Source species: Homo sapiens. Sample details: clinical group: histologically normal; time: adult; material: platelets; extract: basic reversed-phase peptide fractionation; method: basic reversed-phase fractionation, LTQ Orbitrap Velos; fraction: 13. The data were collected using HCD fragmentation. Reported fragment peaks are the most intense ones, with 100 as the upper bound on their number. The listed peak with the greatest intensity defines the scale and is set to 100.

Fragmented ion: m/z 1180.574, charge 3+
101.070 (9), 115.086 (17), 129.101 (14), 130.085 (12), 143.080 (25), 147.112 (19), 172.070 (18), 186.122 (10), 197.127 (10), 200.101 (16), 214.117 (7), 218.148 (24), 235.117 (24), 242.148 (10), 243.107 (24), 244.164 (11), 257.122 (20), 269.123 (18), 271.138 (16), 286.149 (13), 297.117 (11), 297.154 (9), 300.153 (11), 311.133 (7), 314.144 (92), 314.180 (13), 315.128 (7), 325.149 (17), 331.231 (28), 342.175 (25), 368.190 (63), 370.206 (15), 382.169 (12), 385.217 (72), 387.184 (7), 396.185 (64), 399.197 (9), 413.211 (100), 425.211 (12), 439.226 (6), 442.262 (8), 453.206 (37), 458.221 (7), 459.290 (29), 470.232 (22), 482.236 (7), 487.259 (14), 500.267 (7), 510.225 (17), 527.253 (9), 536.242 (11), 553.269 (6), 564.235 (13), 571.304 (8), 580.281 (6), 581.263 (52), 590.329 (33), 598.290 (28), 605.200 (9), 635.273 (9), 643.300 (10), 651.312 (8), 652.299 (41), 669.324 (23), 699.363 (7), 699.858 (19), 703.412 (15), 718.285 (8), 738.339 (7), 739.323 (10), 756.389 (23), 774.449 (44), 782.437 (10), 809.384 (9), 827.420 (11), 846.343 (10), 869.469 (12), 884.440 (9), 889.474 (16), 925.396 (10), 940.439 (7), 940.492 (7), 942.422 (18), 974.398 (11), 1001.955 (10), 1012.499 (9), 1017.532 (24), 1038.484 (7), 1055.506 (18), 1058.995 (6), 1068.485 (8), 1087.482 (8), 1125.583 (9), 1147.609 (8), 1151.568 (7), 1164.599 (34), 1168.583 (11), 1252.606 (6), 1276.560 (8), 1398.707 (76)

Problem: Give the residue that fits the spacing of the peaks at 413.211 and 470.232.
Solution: Observed 57.021, residue mass 57.021, matched to glycine (G).

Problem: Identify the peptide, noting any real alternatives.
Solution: AAGNVGQASGELLQQIGESDTDPHFQDALMQLAK [99%]

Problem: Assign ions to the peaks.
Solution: 147.112 y1 | 218.148 y2 | 331.231 y3 | 459.290 y4 | 590.329 y5 | 703.412 y6 | 774.449 y7 | 889.474 y8 | 1017.532 y9 | 1164.599 y10 | 1398.707 y12 | 699.858 y12(2+) | 1001.955 y18(2+) | 143.080 b2 | 200.101 b3 | 314.144 b4 | 413.211 b5 | 470.232 b6 | 598.290 b7 | 669.324 b8 | 942.422 b11 | 1055.506 b12 | 1168.583 b13 | 129.101 y1-18 | 130.085 y1-17 | 442.262 y4-17 | 500.267 y9-18(2+) | 297.117 b4-17 | 396.185 b5-17 | 453.206 b6-17 | 580.281 b7-18 | 581.263 b7-17 | 651.312 b8-18 | 652.299 b8-17 | 925.396 b11-17 | 1038.484 b12-17 | 1151.568 b13-17 | 115.086 a2 | 286.149 a4 | 385.217 a5 | 172.070 internal GN | 186.122 internal NV-28 | 214.117 internal NV | 235.117 internal PH | 242.148 internal LQ | 243.107 internal AGN | 257.122 internal QQ | 271.138 internal GNV | 300.153 internal GEL | 315.128 internal QDA | 342.175 internal AGNV | 370.206 internal LQQ | 387.184 internal SGEL | 399.197 internal NVGQ | 101.070 Imm-Q

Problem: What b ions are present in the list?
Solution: b2, b3, b4, b5, b6, b7, b8, b11, b12 and b13.

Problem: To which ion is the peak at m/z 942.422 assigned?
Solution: m/z 942.422 is assigned as b11, that is, the first 11 residues (AAGNVGQASGE), charge 1+.